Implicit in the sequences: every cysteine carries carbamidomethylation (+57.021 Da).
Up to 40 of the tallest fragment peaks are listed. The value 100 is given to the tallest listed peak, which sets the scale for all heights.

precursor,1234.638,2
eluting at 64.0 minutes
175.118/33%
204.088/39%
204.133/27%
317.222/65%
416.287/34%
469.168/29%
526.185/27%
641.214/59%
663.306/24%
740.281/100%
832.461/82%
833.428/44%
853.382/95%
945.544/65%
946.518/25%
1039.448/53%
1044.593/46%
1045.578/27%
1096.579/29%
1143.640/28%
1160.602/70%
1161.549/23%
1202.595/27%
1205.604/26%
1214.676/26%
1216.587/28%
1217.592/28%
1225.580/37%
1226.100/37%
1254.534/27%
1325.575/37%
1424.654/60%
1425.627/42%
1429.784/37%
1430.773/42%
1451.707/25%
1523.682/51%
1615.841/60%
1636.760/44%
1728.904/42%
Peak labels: 204.133 y2 +GK, 317.222 y3 +L, 416.287 y4 +V, 832.461 y9, 945.544 y10 +I, 1044.593 y11 +V, 1429.784 y15, 469.168 b4, 526.185 b5 +G, 641.214 b6 +D, 740.281 b7 +V, 853.382 b8 +L, 1039.448 b9 +W, 1254.534 b11 +NT, 1325.575 b12 +A, 1424.654 b13 +V, 1523.682 b14 +V, 1161.549 b23^2, 1226.100 precursor-NH3^2
Candidates, best first:
1) DSEHGDVLWNTAVVISNSGAVLGK	near certain, 99%
PTMs: none
Molecular formula: C107H170N30O37
Matched intensity: 56%
Backbone bonds with an ion: 15 of 23
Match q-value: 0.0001
From protein: Beta-ureidopropionase (UPB1, Q9UBR1)
Protein positions: 170-193
Taxon: Homo sapiens
Precursor neutral mass: 2467.261 Da
Order not shown by the fragments: D1-H4, N10-T11, S16-A20

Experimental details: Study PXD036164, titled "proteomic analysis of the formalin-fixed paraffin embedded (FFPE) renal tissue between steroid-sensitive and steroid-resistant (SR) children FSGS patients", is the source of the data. The analysed material came from Homo sapiens. Sample conditions: material: kidney biopsy, formalin-fixed paraffin-embedded; clinical group: focal segmental glomerulosclerosis (children). Proteolytic enzyme: trypsin. MS/MS on Q Exactive HF, fragmentation by HCD.